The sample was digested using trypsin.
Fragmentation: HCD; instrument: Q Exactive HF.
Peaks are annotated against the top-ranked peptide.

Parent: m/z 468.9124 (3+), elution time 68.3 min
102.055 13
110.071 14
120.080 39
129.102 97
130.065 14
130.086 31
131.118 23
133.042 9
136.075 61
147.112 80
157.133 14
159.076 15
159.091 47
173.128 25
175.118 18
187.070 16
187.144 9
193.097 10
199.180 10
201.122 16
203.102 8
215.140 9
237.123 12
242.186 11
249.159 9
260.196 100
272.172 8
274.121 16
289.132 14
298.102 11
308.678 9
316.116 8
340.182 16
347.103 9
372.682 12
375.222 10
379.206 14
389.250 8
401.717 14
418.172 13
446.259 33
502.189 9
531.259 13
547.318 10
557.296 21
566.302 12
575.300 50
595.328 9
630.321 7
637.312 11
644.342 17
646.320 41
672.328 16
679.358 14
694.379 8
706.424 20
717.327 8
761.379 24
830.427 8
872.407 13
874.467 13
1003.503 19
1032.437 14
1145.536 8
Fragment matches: no assignments
Possible identities: unidentified